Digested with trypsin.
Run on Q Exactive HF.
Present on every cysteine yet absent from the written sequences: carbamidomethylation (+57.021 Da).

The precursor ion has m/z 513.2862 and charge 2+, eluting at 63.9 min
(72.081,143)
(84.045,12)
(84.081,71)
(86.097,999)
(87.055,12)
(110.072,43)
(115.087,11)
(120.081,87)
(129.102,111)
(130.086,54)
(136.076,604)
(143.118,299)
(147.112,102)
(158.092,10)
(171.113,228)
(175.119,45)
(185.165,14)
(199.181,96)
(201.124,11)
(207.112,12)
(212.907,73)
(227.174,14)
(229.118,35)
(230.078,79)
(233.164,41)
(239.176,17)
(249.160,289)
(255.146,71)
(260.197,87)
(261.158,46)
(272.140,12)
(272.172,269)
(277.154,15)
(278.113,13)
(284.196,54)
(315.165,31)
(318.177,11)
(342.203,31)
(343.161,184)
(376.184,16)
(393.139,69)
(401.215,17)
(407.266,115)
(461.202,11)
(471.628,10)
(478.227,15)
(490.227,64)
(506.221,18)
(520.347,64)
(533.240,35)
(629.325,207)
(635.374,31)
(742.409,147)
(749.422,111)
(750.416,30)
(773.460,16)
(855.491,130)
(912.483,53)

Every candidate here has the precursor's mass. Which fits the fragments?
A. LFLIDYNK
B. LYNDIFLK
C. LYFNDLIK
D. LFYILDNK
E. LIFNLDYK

LYNDIFLK, candidate B. Matched ions (b and y): 3 for A, 9 for B, 5 for C, 4 for D and 3 for E.

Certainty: 0.99
What each peak is: {"y1": 147.112, "y2": 260.197, "y3": 407.266, "y4": 520.347, "y5": 635.374, "y6": 749.422, "y7": 912.483, "b2": 277.154, "b4": 506.221, "y1-H2O": 129.102, "y1-NH3": 130.086, "a2": 249.160, "a4": 478.227, "int(DI-CO)": 201.124, "int(DI)": 229.118, "int(ND)": 230.078, "int(IF-CO)": 233.164, "int(IF)": 261.158, "int(YN)": 278.113, "int(NDI)": 343.161, "int(DIF)": 376.184, "int(YND)": 393.139, "int(NDIF)": 490.227, "immonium K-NH3": 84.081, "immonium L/I": 86.097, "immonium N": 87.055, "immonium F": 120.081, "immonium Y": 136.076}